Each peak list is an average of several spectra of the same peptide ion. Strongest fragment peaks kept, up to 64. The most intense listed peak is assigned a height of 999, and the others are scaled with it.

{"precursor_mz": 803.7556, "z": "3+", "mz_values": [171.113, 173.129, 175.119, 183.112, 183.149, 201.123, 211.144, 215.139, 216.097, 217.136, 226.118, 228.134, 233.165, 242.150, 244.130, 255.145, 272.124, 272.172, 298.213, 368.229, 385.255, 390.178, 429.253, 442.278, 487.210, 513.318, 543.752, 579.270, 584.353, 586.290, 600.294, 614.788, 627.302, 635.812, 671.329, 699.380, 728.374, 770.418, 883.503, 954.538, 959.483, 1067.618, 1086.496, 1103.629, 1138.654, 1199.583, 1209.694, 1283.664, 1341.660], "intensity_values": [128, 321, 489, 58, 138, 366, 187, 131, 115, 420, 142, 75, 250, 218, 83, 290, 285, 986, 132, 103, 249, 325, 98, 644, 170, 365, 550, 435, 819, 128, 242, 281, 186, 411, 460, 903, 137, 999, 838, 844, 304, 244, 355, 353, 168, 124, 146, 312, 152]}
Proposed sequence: LSGQHNYTN[+0.9840]ALAALALADAAGLPR - 55%; alternatively LSGQHN[+0.9840]YTNALAALALADAAGLPR - 45%
The fragments leave the site open.
Protein's organism: Escherichia coli
Explained peaks (top candidate):
- 171.11: internal-GL
- 173.13: a2
- 175.12: y1
- 183.11: b2-H2O
- 183.15: internal-LP-CO
- 201.12: b2
- 211.14: internal-LP
- 242.15: internal-AGL
- 255.15: y2-NH3
- 272.17: y2
- 298.21: internal-LAL
- 368.23: y3-NH3
- 385.26: y3
- 442.28: y4
- 513.32: y5
- 584.35: y6
- 627.30: b12-H2O 2+
- 699.38: y7
- 728.37: b14 2+
- 770.42: y8
- 883.50: y9
- 954.54: y10
- 1067.62: y11
- 1138.65: y12
- 1209.69: y13

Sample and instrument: The material is from Escherichia coli. Precursor fragmentation: HCD.